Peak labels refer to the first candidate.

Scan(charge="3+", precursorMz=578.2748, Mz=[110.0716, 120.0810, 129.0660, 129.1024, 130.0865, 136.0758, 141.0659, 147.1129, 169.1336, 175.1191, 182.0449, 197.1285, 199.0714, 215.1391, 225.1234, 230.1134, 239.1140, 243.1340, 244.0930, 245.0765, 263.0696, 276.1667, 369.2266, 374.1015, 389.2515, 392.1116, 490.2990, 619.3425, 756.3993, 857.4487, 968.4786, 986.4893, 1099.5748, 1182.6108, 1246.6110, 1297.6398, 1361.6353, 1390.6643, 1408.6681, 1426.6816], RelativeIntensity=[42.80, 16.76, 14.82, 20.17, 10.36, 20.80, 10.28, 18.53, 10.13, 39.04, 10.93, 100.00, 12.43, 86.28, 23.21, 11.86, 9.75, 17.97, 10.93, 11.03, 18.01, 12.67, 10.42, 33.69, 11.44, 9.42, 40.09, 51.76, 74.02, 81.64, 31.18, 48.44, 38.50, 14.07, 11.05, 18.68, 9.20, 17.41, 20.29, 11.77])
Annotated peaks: 175.1191 is y1 +R, 276.1667 is y2 +T, 389.2515 is y3 +L, 490.2990 is y4 +T, 619.3425 is y5 +E, 756.3993 is y6 +H, 857.4487 is y7 +T, 986.4893 is y8 +E, 1099.5748 is y9 +L, 1246.6110 is y10 +M[Oxidation], 1361.6353 is y11 +D, 243.1340 is b2 +EL, 968.4786 is y8-H2O, 1182.6108 is y10-CH4SO, 1297.6398 is y11-CH4SO, 1426.6816 is y12-CH4SO, 225.1234 is b2-H2O, 215.1391 is a2, 239.1140 is int. TH, 245.0765 is int. ED, 263.0696 is int. DM[Oxidation], 374.1015 is int. EDM[Oxidation]-H2O, 392.1116 is int. EDM[Oxidation], 110.0716 is imm(H)
Interpretation: ELEDM[Oxidation]LETHETLTR (0.99)
Mods: oxidation on M5
Matched intensity: 70%
Cleavages seen: 12 of 13
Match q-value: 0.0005
Precursor neutral mass: 1731.803 Da

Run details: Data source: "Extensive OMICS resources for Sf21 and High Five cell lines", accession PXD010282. The study's record names Spodoptera frugiperda and Trichoplusia ni. Experimental condition: strain: Sf21; material: cells; extract: tryptic peptides, high pH reversed-phase prefractionated; method: MaxQuant Andromeda peak list, HCD FTMS. The peptides result from digestion with trypsin. Fragment m/z values are singly charged equivalents where a charge could be assigned, and as recorded otherwise.